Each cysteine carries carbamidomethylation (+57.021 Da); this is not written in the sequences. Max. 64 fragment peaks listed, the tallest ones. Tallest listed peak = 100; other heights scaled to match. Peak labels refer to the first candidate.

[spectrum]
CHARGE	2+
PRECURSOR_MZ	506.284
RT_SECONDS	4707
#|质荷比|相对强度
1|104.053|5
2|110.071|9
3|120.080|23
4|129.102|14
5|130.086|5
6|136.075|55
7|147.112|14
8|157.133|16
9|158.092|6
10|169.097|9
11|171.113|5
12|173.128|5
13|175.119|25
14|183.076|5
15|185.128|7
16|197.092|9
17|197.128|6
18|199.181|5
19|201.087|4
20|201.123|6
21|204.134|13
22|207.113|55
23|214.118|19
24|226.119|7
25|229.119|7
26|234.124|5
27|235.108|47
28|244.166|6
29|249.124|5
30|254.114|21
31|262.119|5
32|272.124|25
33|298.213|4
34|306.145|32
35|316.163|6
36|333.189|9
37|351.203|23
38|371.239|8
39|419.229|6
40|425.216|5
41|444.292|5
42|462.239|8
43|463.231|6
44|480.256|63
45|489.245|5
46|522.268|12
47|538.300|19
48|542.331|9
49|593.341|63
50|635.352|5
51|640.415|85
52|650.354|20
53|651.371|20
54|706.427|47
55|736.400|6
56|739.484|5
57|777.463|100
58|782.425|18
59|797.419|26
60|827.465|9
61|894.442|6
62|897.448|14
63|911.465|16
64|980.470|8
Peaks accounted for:
y7	777.463
y4	480.256
y5	593.341
imm Y	136.075
a2	207.113
b2	235.108
y6	706.427
b3	306.145
y1	175.119
imm F	120.080
int(AL-CO)	157.133
y3	333.189
int(AL)	185.128
b4	419.229
y3-NH3	316.163
y4-NH3	463.231
y1-NH3	158.092
int(ALL)	298.213
ID: AYALLFASR 0.99
Modified residues: none
Intensity explained: 51%
Cleavages seen: 6 of 8
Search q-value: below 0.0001
Observed mass: 1010.553 Da
Order not shown by the fragments: A1-Y2, A7-S8
Probable co-eluting peptide: VNFGIEFGK (2+), giving y1 147.112, y2 204.134, b2 214.118, y3 351.203, y6 650.354, y7 797.419, y8 911.465

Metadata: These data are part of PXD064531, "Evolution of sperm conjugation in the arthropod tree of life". Experimental condition: organism: Cuerna striata; material: spermatostyles (pooled from several males); extract: SDS-PAGE gel slice, in-gel tryptic digest; fraction: gel slice 3. Enzymatic digestion was performed using trypsin. The mass spectrometer used for acquisition was Orbitrap Fusion Lumos.